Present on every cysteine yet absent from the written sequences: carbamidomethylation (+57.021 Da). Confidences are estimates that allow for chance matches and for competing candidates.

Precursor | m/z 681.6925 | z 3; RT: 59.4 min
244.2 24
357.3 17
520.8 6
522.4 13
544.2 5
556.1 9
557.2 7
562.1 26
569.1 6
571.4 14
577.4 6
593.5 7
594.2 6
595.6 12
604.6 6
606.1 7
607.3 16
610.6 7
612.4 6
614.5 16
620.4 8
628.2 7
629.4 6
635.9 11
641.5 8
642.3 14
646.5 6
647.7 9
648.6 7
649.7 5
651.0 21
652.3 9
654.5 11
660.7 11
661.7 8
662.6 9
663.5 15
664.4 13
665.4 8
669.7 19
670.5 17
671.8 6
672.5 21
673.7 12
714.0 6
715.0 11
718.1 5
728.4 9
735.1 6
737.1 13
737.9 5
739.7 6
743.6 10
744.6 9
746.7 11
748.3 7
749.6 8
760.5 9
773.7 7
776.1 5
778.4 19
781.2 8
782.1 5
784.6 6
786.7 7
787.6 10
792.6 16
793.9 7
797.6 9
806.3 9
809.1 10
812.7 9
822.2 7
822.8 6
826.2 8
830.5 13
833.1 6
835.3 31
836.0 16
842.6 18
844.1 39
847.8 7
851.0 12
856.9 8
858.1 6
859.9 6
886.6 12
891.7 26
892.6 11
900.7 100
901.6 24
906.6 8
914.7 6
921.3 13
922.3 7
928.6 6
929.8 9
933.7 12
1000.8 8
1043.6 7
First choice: DQQKDAEVEGLSATTLLPK
Match confidence: almost certain, 99%
Runners-up: none
Modified residues: none | Elemental formula: C87H147N23O33 | Theoretical neutral mass: 2042.0532 Da | Share of listed intensity explained: 34% | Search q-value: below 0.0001 | From protein: Prenylated Rab acceptor protein 1 (Rabac1, O35394) | Protein positions: 6-24
Peak assignments: 244.2 -> y2 or b2 | 357.3 -> y3 | 522.4 -> b9²⁺ | 571.4 -> y5 | 607.3 -> b11²⁺ | 651.0 -> b12²⁺ | 654.5 -> y6-H2O | 672.5 -> y6 | 673.7 -> y6+i | 715.0 -> y14²⁺ | 737.1 -> b14²⁺ | 743.6 -> y7 | 787.6 -> b15²⁺ | 830.5 -> y8 | 835.3 -> b16-H2O²⁺ | 844.1 -> b16²⁺ | 900.7 -> y17²⁺ or b17²⁺ | 1000.8 -> y10 | 1043.6 -> b9

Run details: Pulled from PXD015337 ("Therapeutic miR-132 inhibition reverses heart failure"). The sample material stems from Rattus norvegicus. Membrane protein extraction (Mem-PER kit), urea/thiourea denaturation, DTT/iodoacetamide, acetone precipitation, trypsin digestion, C18 cleanup; nanoLC 2 h gradient, Orbitrap Fusion Lumos, CID MS2 in ion trap; each sample injected twice. Recorded for this sample: material: neonatal rat cardiomyocytes, membrane protein fraction. The peptides result from digestion with trypsin. MS instrument: Orbitrap Fusion Lumos. Fragment tolerance: 0.5 m/z.